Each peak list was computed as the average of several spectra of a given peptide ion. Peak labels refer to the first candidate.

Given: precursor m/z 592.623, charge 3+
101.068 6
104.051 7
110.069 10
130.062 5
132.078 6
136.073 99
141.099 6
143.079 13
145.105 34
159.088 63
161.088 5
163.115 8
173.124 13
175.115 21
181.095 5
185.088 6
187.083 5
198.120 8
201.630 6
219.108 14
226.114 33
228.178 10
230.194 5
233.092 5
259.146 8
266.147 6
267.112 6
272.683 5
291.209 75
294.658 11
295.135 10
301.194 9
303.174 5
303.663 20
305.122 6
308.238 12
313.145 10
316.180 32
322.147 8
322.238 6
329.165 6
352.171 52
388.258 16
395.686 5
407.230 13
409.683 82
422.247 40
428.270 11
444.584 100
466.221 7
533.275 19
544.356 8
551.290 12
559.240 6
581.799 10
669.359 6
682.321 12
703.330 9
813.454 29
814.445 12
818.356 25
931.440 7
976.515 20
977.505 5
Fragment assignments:
291.209 y1
422.247 y2
551.290 y3
682.321 y4
201.630 b2²⁺
266.147 b3²⁺
294.658 b4²⁺
703.330 b5
352.171 b5²⁺
818.356 b6
409.683 b6²⁺
931.440 b7
466.221 b7²⁺
533.275 y3-H2O
104.051 immonium M
136.073 immonium Y
145.105 tag ion
Plausible peptides: {"(itraq4)-TREGN(deam)DLYMEMK(itraq4)": "firm, 99%"}
Formula: C69[13C]6H122N18[15N]2O25S2 | Calculated monoisotopic mass: 1774.8473 Da | Cleavages seen: 10 of 11

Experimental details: The sample material stems from Arabidopsis thaliana. The fragmentation method was HCD.